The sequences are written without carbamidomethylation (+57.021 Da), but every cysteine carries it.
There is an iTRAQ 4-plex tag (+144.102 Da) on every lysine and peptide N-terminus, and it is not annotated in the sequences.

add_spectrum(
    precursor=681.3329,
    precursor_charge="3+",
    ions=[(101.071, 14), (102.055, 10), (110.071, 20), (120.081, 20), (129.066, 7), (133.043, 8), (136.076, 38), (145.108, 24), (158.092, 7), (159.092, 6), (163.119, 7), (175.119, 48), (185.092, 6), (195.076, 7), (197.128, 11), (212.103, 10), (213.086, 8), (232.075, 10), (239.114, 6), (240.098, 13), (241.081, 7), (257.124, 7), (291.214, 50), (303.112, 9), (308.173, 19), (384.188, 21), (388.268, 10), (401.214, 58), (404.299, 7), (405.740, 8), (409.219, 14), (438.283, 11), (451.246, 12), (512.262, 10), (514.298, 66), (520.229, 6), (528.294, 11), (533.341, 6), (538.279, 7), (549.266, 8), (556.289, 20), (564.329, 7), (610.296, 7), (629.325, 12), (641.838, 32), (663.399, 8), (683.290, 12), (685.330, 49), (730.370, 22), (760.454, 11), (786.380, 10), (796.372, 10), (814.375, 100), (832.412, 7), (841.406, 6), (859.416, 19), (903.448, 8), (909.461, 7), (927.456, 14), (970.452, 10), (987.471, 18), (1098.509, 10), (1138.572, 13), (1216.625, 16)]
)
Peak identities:
mz,ion
101.071,immonium Q
102.055,immonium E
120.081,immonium F
136.076,immonium Y
145.108,whole tag
158.092,y1-17
175.119,y1
257.124,int(QQ)
308.173,b1
384.188,y3-17
401.214,y3
409.219,b2
514.298,y4
528.294,a3
538.279,b3-18
549.266,y9-18(2+)
556.289,b3
629.325,y5
685.330,b4
730.370,y6
786.380,a5
814.375,b5
841.406,y7-18
859.416,y7
927.456,b6
970.452,y8-17
987.471,y8
1098.509,y9-17
Matches:
1. YTFEEIQQETDIPER (prob. 99%)
Mods: only the fixed ones; Molecular formula: C87[13C]3H136N21[15N]O32; Calculated mass: 2040.9762 Da; Explained intensity: 63%; Residues whose order the peaks leave open: P13-E14

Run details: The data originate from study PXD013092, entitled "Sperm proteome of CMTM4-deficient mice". The sample comes from Mus musculus. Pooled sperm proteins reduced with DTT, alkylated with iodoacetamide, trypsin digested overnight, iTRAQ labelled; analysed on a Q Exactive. The sample: material: sperm; itraq mix: Cmtm4 knockout and wild type. Cleavage enzyme: trypsin. Acquisition instrument: Q Exactive.